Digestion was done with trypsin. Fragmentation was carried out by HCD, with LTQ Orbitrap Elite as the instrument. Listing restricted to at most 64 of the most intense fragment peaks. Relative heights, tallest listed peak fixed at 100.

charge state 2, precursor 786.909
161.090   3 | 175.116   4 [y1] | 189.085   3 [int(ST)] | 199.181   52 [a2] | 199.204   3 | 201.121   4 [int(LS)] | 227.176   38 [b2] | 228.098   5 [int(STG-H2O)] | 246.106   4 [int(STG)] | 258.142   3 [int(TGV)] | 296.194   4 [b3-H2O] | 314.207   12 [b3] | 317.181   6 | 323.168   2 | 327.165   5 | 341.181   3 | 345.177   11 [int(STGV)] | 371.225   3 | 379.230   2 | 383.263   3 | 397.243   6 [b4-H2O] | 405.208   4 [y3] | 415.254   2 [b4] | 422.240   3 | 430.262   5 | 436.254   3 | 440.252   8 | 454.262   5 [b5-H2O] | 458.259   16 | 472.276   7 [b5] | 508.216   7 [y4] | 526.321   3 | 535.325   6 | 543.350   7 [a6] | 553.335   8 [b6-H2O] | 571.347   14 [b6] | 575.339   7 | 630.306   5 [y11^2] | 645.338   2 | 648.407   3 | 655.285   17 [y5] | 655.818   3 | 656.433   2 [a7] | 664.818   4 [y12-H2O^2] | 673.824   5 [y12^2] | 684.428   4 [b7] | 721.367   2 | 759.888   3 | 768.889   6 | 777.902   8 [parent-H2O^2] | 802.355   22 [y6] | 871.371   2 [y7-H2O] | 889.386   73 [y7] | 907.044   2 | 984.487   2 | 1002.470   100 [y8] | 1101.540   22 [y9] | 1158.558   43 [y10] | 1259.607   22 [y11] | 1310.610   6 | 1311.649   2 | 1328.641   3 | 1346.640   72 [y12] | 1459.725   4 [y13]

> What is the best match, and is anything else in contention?
#1 LLSTGVLSFFCTER, probability 99%

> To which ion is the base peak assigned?
The identity of the m/z 1002.470 peak is y8: the last 8 residues (LSFFCTER), charge 1+.

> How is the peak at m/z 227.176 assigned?
Peak m/z 227.176 -> b2: the first 2 residues (LL), charge 1+.

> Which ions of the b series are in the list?
b2, b3, b4, b5, b6 and b7.

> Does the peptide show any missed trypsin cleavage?
Missed sites: 0.